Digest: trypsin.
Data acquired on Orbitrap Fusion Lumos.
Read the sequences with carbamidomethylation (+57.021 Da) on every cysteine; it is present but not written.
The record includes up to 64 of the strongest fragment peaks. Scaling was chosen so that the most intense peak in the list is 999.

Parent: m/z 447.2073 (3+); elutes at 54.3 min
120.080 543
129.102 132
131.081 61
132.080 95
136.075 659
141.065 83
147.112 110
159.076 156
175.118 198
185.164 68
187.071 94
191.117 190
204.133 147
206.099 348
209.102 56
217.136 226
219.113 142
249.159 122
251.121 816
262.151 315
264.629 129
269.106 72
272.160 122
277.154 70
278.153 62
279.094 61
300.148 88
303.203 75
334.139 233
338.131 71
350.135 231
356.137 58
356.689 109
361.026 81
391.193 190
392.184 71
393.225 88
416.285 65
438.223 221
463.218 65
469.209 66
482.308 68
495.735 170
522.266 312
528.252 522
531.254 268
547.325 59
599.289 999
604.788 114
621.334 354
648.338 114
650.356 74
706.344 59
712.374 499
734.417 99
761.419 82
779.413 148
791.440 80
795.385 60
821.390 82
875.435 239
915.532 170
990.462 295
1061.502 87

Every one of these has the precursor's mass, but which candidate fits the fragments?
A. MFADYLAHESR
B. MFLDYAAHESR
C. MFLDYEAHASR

Choice A, MFADYLAHESR. Compare the matched b and y ions: 16 for A, 10 for B and 5 for C.

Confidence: 0.99
Ions assigned: 175.118 (y(1) +R) | 262.151 (y(2) +S) | 391.193 (y(3) +E) | 528.252 (y(4) +H) | 264.629 (y(4)²⁺) | 599.289 (y(5) +A) | 300.148 (y(5)²⁺) | 712.374 (y(6) +L) | 356.689 (y(6)²⁺) | 875.435 (y(7) +Y) | 438.223 (y(7)²⁺) | 990.462 (y(8) +D) | 495.735 (y(8)²⁺) | 1061.502 (y(9) +A) | 531.254 (y(9)²⁺) | 604.788 (y(10)²⁺ +F) | 251.121 (a(2)) | 187.071 (int. AD) | 191.117 (int. FA-CO) | 209.102 (int. AH) | 219.113 (int. FA) | 249.159 (int. YL-CO) | 277.154 (int. YL) | 334.139 (int. FAD) | 350.135 (int. ADY) | 392.184 (int. DYL) | 463.218 (int. ADYL) | 120.080 (imm F) | 136.075 (imm Y)
Likely co-fragmented peptide: ASMHPVTAMLVGK [z=3] - 147.112 (y(1)) | 159.076 (b(2)) | 204.133 (y(2)) | 303.203 (y(3)) | 416.285 (y(4)) | 547.325 (y(5)) | 795.385 (b(8)) | 915.532 (y(9))